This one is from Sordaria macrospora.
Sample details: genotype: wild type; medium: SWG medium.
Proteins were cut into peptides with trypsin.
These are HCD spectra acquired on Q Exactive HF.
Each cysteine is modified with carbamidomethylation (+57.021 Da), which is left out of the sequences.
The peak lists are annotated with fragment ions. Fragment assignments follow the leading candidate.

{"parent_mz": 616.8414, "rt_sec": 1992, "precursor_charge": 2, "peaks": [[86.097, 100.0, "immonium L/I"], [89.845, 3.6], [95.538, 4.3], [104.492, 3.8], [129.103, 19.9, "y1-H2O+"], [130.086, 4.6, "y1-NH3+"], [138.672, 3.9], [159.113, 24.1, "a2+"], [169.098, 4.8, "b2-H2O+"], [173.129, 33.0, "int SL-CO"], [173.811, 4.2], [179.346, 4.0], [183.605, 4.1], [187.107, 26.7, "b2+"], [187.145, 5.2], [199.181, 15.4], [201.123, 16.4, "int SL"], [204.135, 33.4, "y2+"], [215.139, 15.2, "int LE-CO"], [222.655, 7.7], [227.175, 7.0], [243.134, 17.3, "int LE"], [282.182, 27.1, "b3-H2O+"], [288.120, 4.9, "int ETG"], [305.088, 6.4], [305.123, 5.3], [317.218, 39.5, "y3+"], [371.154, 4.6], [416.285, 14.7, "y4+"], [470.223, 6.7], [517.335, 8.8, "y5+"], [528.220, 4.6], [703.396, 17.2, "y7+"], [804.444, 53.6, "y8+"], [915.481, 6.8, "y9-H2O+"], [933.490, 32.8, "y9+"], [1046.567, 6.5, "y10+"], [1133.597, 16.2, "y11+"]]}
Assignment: VSLETGETVLGK
How sure: 99%
PTMs: none | Organism: Sordaria macrospora | Order not shown by the fragments: G6-E7, G11-K12